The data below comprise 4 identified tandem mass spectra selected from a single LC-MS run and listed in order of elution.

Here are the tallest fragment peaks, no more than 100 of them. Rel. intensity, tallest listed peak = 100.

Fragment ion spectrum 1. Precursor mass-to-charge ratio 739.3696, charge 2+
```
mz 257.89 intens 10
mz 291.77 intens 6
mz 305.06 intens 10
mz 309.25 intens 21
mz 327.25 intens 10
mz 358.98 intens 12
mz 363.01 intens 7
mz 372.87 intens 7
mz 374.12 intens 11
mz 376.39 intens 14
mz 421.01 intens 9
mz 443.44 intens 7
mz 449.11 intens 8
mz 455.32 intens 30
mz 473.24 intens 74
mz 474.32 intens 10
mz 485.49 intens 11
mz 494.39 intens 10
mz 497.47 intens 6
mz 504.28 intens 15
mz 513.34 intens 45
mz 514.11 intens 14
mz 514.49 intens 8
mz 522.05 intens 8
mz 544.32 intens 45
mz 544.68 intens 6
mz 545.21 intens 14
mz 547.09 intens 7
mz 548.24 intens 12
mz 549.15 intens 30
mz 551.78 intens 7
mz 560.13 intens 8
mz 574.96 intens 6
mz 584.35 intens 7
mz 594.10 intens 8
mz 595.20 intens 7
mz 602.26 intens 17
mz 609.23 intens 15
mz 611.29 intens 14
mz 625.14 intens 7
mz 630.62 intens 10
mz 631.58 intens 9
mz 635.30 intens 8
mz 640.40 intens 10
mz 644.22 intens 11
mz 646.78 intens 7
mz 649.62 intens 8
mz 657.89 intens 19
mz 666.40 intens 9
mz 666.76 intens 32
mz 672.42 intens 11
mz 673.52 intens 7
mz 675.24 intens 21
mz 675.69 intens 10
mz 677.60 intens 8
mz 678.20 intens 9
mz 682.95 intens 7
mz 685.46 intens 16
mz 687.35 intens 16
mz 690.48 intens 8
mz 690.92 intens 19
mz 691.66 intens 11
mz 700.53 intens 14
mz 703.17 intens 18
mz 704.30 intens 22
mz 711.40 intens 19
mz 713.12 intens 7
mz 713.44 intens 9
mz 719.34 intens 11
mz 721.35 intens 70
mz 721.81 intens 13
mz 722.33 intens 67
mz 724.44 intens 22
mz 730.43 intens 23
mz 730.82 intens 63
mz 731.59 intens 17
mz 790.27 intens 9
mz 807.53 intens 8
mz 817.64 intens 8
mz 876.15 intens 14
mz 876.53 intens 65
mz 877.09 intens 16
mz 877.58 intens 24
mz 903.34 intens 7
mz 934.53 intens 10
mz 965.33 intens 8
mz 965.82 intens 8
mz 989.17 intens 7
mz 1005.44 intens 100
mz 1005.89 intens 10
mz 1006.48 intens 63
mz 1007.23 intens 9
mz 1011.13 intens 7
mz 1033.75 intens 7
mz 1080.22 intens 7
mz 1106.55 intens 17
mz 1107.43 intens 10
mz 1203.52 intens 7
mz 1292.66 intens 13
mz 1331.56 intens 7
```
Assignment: IRENPEHEPTQK (prob. 0.98)
Theoretical neutral mass: 1476.7321 Da; Mass error: -5.0 ppm; Share of listed intensity explained: 33%; Organism: Prymnesium parvum; Measured neutral mass: 1476.725 Da
Interpreted peaks: 473.24 -> y4; 602.26 -> y5; 965.33 -> y8; 682.95 -> y11^2+; 513.34 -> b4; 876.53 -> b7; 1005.44 -> b8; 551.78 -> b9^2+; 1203.52 -> b10; 1331.56 -> b11; 666.76 -> b11^2+; 584.35 -> y5-H2O; 721.35 -> b6-H2O; 711.40 -> a6; 730.82 -> precursor-H2O^2+; 474.32 -> y4 13C

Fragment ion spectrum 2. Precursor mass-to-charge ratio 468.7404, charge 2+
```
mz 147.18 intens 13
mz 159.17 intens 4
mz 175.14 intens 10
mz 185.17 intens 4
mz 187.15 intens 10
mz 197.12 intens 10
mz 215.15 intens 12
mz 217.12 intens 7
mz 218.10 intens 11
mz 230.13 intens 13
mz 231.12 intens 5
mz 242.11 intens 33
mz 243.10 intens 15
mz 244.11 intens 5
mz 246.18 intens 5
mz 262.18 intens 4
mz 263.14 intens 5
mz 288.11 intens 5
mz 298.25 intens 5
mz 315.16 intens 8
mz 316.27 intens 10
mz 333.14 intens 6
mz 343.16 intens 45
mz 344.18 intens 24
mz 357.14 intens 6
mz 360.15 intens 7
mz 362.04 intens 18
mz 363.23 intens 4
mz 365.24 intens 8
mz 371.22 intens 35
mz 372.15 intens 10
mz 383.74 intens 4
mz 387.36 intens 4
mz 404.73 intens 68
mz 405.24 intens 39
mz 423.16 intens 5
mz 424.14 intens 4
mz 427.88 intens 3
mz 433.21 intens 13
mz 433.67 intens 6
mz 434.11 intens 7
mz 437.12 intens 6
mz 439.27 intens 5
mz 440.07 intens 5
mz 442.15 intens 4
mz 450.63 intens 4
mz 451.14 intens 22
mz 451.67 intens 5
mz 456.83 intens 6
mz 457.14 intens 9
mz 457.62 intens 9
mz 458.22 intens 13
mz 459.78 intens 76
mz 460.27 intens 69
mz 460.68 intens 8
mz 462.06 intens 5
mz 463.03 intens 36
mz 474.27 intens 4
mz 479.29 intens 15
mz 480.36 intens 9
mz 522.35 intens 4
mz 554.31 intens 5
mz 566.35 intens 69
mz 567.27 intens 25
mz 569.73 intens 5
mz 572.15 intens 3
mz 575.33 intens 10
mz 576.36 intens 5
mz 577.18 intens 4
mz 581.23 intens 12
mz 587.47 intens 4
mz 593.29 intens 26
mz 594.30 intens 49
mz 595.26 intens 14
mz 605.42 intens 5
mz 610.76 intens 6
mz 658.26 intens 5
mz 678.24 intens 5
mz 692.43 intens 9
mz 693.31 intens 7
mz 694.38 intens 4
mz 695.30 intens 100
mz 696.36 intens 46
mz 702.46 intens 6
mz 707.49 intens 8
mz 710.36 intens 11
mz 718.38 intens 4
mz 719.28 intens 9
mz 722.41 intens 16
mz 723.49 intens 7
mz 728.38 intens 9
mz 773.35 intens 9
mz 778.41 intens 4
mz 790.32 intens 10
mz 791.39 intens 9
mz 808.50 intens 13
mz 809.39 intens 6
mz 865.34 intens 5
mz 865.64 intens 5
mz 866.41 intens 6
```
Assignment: AGLESNFAK (prob. 0.99)
Theoretical neutral mass: 935.4712 Da; Mass error: -5.3 ppm; Share of listed intensity explained: 43%; Organism: Prymnesium parvum; Measured neutral mass: 935.466 Da
Interpreted peaks: 147.18 -> y1; 218.10 -> y2; 365.24 -> y3; 479.29 -> y4; 566.35 -> y5; 695.30 -> y6; 808.50 -> y7; 404.73 -> y7^2+; 433.21 -> y8^2+; 242.11 -> b3; 371.22 -> b4; 458.22 -> b5; 719.28 -> b7; 790.32 -> b8; 554.31 -> b6-H2O; 773.35 -> b8-NH3; 459.78 -> precursor-H2O^2+; 372.15 -> b4 13C; 567.27 -> y5 13C; 696.36 -> y6 13C; 809.39 -> y7 13C

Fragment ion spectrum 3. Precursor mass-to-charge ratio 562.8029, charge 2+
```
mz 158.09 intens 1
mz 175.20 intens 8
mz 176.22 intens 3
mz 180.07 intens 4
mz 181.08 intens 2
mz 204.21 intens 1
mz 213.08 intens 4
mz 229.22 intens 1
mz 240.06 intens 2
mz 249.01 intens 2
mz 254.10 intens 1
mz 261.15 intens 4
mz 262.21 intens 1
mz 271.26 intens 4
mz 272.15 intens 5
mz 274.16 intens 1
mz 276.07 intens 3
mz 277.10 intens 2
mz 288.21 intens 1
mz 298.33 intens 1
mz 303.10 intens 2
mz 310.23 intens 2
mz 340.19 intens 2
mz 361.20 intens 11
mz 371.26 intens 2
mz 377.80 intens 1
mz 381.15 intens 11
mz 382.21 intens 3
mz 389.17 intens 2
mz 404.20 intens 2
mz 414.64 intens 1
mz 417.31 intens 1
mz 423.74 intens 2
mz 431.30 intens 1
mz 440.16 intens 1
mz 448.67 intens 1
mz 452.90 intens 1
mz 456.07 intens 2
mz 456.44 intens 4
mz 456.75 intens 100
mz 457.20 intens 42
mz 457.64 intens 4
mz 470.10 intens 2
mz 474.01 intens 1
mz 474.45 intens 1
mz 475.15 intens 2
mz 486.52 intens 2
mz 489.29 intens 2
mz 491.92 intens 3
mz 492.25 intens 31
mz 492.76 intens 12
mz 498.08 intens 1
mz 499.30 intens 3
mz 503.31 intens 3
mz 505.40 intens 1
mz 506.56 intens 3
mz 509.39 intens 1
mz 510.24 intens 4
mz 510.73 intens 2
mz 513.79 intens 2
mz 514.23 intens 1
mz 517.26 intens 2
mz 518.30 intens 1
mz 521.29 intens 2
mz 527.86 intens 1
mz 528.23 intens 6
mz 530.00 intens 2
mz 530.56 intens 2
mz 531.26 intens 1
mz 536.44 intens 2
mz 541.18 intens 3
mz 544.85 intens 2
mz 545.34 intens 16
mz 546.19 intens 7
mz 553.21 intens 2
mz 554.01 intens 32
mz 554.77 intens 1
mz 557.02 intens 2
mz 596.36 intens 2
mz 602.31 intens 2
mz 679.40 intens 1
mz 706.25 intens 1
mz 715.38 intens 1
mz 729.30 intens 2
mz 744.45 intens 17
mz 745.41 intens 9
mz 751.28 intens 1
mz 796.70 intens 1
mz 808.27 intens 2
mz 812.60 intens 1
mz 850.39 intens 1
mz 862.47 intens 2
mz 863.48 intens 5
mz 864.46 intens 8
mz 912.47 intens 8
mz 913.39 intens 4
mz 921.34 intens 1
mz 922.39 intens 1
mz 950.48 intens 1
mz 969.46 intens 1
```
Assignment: [+42.0106]-VAPAPTAAQTR (prob. 0.99)
Theoretical neutral mass: 1123.5986 Da; Mass error: -6.5 ppm; Share of listed intensity explained: 49%; Organism: Prymnesium parvum; Measured neutral mass: 1123.591 Da
Interpreted peaks: 175.20 -> y1; 276.07 -> y2; 475.15 -> y4; 744.45 -> y7; 912.47 -> y9; 456.75 -> y9^2+; 492.25 -> y10^2+; 213.08 -> b2; 310.23 -> b3; 381.15 -> b4; 528.23 -> y5-H2O; 554.01 -> precursor-H2O^2+; 382.21 -> b4 13C; 745.41 -> y7 13C; 913.39 -> y9 13C

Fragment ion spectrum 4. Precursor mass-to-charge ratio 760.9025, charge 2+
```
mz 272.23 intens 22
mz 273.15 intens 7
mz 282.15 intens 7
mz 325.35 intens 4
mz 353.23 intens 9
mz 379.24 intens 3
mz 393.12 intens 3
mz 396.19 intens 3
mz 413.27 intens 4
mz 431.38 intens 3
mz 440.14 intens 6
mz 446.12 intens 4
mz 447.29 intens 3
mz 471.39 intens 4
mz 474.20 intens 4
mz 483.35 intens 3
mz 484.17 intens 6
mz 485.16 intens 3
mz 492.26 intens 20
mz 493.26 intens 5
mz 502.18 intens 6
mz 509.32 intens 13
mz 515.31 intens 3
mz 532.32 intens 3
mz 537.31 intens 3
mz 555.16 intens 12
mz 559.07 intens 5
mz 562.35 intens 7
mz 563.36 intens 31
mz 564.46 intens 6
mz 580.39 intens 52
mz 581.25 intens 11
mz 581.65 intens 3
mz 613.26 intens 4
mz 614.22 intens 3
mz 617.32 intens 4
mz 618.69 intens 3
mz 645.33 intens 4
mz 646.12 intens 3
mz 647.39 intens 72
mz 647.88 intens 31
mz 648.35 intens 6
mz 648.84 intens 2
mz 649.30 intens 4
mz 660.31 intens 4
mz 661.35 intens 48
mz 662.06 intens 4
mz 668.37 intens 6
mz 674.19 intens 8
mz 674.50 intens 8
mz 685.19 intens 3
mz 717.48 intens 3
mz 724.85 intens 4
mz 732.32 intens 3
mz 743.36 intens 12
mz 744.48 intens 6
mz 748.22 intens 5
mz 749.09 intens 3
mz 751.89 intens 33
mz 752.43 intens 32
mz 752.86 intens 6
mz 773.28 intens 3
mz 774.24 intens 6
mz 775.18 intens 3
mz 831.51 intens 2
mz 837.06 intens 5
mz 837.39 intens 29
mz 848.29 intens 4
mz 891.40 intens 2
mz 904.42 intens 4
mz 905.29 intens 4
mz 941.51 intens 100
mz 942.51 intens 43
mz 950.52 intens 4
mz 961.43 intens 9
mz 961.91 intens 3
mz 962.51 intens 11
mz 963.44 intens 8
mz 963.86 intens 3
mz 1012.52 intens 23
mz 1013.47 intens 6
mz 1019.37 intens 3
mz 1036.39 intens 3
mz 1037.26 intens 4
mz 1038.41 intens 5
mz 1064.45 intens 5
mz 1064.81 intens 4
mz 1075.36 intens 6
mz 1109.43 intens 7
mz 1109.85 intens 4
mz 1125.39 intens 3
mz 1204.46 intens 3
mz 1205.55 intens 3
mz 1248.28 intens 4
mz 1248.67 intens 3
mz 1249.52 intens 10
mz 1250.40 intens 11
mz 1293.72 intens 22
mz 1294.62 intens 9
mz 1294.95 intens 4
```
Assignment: QVPALAPPVSEQER (prob. 0.99)
Theoretical neutral mass: 1519.7995 Da; Mass error: -5.9 ppm; Share of listed intensity explained: 47%; Organism: Prymnesium parvum; Measured neutral mass: 1519.790 Da
Interpreted peaks: 648.35 -> y5; 941.51 -> y8; 1012.52 -> y9; 1293.72 -> y12; 647.39 -> y12^2+; 325.35 -> b3; 396.19 -> b4; 509.32 -> b5; 580.39 -> b6; 379.24 -> b4-NH3; 492.26 -> b5-NH3; 562.35 -> b6-H2O; 660.31 -> b7-NH3; 563.36 -> b6-NH3 or y10^2+; 751.89 -> precursor-H2O^2+; 493.26 -> b5-NH3 13C; 581.25 -> b6 13C; 942.51 -> y8 13C; 1013.47 -> y9 13C; 1294.62 -> y12 13C

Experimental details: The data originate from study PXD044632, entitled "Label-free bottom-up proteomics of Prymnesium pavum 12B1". Sample source (organism): Prymnesium parvum. Experimental condition: strain: 12B1; material: lyophilized cell pellet; extract: tryptic peptides (urea/SDS lysate). Proteolysis: trypsin. Recorded with CID fragmentation (instrument: Orbitrap Fusion). The fragment scans are low resolution (about ±0.5 m/z).